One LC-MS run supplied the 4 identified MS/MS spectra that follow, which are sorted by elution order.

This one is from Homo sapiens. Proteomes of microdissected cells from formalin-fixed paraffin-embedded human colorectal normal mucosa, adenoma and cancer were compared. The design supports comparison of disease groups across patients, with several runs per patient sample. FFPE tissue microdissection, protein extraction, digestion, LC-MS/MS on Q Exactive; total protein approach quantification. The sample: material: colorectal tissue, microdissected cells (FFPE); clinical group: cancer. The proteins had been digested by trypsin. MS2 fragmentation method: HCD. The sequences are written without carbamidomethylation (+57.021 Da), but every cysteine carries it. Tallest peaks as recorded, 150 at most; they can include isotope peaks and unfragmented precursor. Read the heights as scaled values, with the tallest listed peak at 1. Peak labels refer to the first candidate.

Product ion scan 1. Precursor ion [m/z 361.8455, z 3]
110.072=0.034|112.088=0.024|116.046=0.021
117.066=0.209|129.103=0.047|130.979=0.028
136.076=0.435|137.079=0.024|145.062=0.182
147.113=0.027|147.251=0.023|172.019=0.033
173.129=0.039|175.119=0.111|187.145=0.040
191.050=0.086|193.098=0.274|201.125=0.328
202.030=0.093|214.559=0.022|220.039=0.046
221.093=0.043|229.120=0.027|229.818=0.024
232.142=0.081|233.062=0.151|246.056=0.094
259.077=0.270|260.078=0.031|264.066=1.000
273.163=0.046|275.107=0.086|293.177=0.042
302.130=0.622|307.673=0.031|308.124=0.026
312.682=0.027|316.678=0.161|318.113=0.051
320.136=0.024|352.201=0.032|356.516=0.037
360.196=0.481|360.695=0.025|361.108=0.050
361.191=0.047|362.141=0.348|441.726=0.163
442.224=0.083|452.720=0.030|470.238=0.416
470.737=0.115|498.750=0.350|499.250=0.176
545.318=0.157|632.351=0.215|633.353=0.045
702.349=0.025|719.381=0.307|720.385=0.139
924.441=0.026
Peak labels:
m/z 175.12: y1
m/z 232.14: y2
m/z 360.20: y3
m/z 545.32: y5
m/z 273.16: y5 2+
m/z 632.35: y6
m/z 316.68: y6 2+
m/z 719.38: y7
m/z 441.73: y8 2+
m/z 470.24: y9 2+
m/z 498.75: y10 2+
m/z 145.06: b2
m/z 307.67: y6-H2O 2+
m/z 702.35: y7-NH3
m/z 117.07: a2
m/z 193.10: GY-CO internal
m/z 221.09: GY internal
m/z 308.12: GYS internal
m/z 112.09: imm R-NH3
m/z 136.08: imm Y
m/z 137.08: imm Y 13C
m/z 442.22: y8 2+ 13C
m/z 470.74: y9 2+ 13C
m/z 499.25: y10 2+ 13C
m/z 633.35: y6 13C
m/z 720.39: y7 13C
First choice: SGGYSSGKQGR
Est. probability: 99%
Other candidates: none
Formula: C43H70N16O17 | Calculated monoisotopic mass: 1082.5105 Da | Share of listed intensity explained: 52% | Observed mass: 1082.515 Da

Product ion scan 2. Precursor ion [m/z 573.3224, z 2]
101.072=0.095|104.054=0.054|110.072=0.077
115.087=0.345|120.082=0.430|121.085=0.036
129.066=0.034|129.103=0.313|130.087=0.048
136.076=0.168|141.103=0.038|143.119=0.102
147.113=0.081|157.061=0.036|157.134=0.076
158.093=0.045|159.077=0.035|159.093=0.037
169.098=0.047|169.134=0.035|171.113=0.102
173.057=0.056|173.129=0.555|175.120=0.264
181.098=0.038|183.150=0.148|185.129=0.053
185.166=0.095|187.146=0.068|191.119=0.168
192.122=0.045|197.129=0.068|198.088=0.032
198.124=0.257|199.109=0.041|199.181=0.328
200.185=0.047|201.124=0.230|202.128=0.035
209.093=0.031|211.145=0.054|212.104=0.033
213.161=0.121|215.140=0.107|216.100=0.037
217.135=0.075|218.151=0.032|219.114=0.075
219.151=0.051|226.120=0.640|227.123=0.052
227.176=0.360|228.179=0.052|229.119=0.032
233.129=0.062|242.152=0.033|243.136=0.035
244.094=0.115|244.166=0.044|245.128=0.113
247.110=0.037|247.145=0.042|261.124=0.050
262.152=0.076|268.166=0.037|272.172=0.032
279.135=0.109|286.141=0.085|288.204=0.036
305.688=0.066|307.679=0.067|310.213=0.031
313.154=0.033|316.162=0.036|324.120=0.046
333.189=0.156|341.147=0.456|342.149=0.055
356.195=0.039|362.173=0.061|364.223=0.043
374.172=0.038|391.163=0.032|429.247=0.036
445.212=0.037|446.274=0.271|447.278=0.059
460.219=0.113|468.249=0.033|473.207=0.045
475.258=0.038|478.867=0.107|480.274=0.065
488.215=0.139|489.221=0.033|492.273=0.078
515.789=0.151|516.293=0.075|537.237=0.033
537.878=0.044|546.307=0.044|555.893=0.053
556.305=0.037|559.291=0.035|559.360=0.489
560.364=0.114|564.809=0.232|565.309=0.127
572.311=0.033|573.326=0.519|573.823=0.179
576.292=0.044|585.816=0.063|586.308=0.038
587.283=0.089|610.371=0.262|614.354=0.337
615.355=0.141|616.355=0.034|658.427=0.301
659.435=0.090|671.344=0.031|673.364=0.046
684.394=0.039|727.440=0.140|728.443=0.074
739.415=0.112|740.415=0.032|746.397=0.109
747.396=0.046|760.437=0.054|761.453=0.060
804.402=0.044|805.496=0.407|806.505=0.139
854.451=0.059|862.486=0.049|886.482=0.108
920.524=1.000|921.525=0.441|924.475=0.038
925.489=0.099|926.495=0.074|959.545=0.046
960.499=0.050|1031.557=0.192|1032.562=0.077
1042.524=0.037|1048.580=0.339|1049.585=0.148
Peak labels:
m/z 175.12: y1
m/z 262.15: y2
m/z 333.19: y3
m/z 446.27: y4
m/z 559.36: y5
m/z 658.43: y6
m/z 805.50: y7
m/z 920.52: y8
m/z 1048.58: y9
m/z 226.12: b2
m/z 341.15: b3
m/z 488.22: b4
m/z 587.28: b5
m/z 158.09: y1-NH3
m/z 245.13: y2-NH3
m/z 316.16: y3-NH3
m/z 429.25: y4-NH3
m/z 1031.56: y9-NH3
m/z 515.79: y9-H2O 2+
m/z 209.09: b2-NH3
m/z 324.12: b3-NH3
m/z 198.12: a2
m/z 313.15: a3
m/z 460.22: a4
m/z 559.29: a5
m/z 564.81: p-NH3 2+
m/z 573.33: p 2+
m/z 157.13: LA-CO internal
m/z 159.08: AS internal
m/z 185.13: LA internal
m/z 185.17: VI-CO internal
m/z 199.18: IL-CO internal
m/z 213.16: VI internal
m/z 216.10: QD-CO internal
m/z 219.15: FV-CO internal
m/z 227.18: IL internal
m/z 244.09: QD internal
m/z 247.15: FV internal
m/z 362.17: DFV internal
m/z 391.16: QDF internal
m/z 475.26: DFVI internal
m/z 101.07: imm Q
m/z 120.08: imm F
m/z 121.09: imm F 13C
m/z 200.19: IL-CO internal 13C
m/z 227.12: b2 13C
m/z 228.18: IL internal 13C
m/z 342.15: b3 13C
m/z 447.28: y4 13C
m/z 489.22: b4 13C
m/z 516.29: y9-H2O 2+ 13C
m/z 560.36: y5 13C
m/z 565.31: p-NH3 2+ 13C
m/z 573.82: p 2+ 13C
m/z 659.44: y6 13C
m/z 806.51: y7 13C
m/z 921.53: y8 13C
m/z 1032.56: y9-NH3 13C
m/z 1049.59: y9 13C
First choice: PQDFVILASR
Est. probability: 99%
Other candidates: none
Formula: C52H84N14O15 | Calculated monoisotopic mass: 1144.6241 Da | Share of listed intensity explained: 59% | Observed mass: 1144.630 Da

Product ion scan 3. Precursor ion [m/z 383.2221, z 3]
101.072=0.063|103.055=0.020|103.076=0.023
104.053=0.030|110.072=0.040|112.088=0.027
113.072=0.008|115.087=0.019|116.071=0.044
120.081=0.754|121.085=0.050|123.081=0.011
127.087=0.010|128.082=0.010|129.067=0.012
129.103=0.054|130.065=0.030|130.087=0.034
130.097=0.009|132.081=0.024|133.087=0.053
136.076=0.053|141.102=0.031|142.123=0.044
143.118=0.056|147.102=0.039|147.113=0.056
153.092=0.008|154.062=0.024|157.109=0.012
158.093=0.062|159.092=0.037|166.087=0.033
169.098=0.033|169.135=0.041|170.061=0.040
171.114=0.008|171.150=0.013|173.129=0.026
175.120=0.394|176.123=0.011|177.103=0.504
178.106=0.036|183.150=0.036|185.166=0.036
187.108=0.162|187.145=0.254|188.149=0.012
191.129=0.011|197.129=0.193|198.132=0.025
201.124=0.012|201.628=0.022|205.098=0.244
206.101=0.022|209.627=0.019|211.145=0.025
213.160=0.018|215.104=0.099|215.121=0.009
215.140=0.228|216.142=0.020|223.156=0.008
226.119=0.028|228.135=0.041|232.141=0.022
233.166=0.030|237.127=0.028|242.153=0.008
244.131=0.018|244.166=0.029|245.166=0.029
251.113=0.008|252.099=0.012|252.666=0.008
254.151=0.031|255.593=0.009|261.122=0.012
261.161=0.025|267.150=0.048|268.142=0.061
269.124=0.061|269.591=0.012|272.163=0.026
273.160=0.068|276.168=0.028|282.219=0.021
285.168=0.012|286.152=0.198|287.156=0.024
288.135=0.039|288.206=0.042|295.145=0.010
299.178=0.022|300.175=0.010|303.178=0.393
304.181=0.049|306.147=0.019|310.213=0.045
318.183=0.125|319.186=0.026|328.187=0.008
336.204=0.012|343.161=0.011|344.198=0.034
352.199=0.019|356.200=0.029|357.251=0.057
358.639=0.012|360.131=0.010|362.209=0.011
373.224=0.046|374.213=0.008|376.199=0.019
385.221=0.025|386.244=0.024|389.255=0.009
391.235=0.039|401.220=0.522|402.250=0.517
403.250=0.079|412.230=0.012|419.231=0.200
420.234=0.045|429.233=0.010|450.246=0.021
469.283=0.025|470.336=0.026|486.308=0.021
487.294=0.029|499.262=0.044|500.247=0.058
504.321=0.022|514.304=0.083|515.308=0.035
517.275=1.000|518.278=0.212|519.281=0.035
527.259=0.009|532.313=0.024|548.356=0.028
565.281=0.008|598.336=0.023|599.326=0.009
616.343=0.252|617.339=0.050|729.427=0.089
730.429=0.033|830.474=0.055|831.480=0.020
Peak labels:
m/z 175.12: y1
m/z 303.18: y2
m/z 402.25: y3
m/z 201.63: y3 2+
m/z 517.28: y4
m/z 616.34: y5
m/z 729.43: y6
m/z 830.47: y7
m/z 205.10: b2
m/z 318.18: b3
m/z 419.23: b4
m/z 532.31: b5
m/z 157.11: y1-H2O
m/z 158.09: y1-NH3
m/z 285.17: y2-H2O
m/z 286.15: y2-NH3
m/z 385.22: y3-NH3
m/z 499.26: y4-H2O
m/z 500.25: y4-NH3
m/z 598.34: y5-H2O
m/z 300.18: b3-H2O
m/z 401.22: b4-H2O
m/z 514.30: b5-H2O
m/z 177.10: a2
m/z 391.24: a4
m/z 504.32: a5
m/z 185.17: IV-CO internal
m/z 187.11: VD-CO internal
m/z 187.15: IT-CO internal
m/z 197.13: IT-H2O internal
m/z 213.16: IV internal
m/z 215.10: VD internal
m/z 215.14: IT internal
m/z 228.14: VQ internal
m/z 233.17: FI-CO internal
m/z 261.16: FI internal
m/z 328.19: IVD internal
m/z 343.16: DVQ internal
m/z 344.20: FIT-H2O internal
m/z 362.21: FIT internal
m/z 429.23: TIVD internal
m/z 101.07: imm Q
m/z 112.09: imm R-NH3
m/z 120.08: imm F
m/z 121.09: imm F 13C
m/z 176.12: y1 13C
m/z 178.11: a2 13C
m/z 188.15: IT-CO internal 13C
m/z 198.13: IT-H2O internal 13C
m/z 206.10: b2 13C
m/z 216.14: IT internal 13C
m/z 287.16: y2-NH3 13C
m/z 304.18: y2 13C
m/z 319.19: b3 13C
m/z 403.25: y3 13C
m/z 420.23: b4 13C
m/z 515.31: b5-H2O 13C
m/z 518.28: y4 13C
m/z 519.28: y4 13C2
m/z 730.43: y6 13C
m/z 831.48: y7 13C
First choice: GFITIVDVQR
Est. probability: 99%
Other candidates: none
Formula: C52H86N14O15 | Calculated monoisotopic mass: 1146.6397 Da | Share of listed intensity explained: 77% | Observed mass: 1146.644 Da

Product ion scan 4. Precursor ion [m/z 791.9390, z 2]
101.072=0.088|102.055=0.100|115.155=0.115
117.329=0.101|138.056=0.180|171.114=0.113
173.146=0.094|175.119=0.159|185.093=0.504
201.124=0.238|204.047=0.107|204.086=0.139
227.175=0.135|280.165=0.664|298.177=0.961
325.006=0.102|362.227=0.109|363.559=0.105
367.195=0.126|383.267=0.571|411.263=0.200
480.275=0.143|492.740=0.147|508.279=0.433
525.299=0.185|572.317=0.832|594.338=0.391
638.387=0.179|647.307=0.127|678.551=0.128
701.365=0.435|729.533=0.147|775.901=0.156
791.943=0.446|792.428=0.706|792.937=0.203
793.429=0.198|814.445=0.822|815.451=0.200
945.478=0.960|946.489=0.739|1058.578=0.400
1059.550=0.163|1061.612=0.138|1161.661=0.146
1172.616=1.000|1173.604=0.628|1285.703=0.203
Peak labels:
m/z 175.12: y1
m/z 572.32: y5
m/z 701.37: y6
m/z 814.45: y7
m/z 945.48: y8
m/z 1058.58: y9
m/z 1172.62: y10
m/z 1285.70: y11
m/z 185.09: b2
m/z 298.18: b3
m/z 411.26: b4
m/z 525.30: b5
m/z 638.39: b6
m/z 280.17: b3-H2O
m/z 508.28: b5-NH3
m/z 383.27: a4
m/z 791.94: p 2+
m/z 201.12: SL internal
m/z 227.18: LI internal
m/z 101.07: imm Q
m/z 102.06: imm E
m/z 815.45: y7 13C
m/z 946.49: y8 13C
First choice: PSLINIMIEPQATR
Est. probability: 99%
Other candidates: none
Formula: C69H119N19O21S | Calculated monoisotopic mass: 1581.8549 Da | Share of listed intensity explained: 69% | Observed mass: 1581.863 Da